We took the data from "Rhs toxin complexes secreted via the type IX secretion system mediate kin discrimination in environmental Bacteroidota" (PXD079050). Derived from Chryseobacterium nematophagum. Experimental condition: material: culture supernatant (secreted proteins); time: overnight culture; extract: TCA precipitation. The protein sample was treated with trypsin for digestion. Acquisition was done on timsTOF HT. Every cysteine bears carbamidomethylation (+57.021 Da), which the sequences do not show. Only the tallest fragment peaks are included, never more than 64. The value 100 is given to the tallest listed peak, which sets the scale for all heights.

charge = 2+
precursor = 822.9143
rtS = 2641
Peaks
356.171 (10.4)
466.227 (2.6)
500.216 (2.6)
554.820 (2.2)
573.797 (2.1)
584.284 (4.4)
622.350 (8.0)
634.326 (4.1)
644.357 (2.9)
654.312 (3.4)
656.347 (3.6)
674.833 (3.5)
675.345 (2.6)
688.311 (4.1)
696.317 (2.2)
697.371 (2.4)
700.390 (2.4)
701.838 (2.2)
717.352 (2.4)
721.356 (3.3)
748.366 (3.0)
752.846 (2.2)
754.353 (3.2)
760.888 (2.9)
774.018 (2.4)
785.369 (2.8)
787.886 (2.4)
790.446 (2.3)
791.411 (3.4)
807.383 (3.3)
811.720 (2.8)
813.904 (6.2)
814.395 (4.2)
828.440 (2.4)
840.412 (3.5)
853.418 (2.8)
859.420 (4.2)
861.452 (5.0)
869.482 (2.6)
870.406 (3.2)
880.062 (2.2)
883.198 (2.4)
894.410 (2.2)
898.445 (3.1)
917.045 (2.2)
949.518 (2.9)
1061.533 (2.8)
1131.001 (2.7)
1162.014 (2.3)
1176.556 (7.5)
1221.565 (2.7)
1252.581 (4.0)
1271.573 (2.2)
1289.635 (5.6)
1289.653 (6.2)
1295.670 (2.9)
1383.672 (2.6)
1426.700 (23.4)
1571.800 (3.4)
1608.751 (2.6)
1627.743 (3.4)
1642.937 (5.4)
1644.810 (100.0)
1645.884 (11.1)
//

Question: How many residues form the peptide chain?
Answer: Number of residues: 15.

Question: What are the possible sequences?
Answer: AFHIDEALNGMAIDK (confidence 99%)

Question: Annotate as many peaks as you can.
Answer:
356.17 b3
584.28 b5
634.33 y6
748.37 y7
813.90 precursor-H2O++
814.40 precursor-NH3++
861.45 y8
1061.53 y10
1176.56 y11
1252.58 b12-H2O
1289.64 y12
1383.67 b13
1426.70 y13
1644.81 precursor

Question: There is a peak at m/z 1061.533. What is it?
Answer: m/z 1061.533: y10, the last 10 residues (EALNGMAIDK), charge 1+.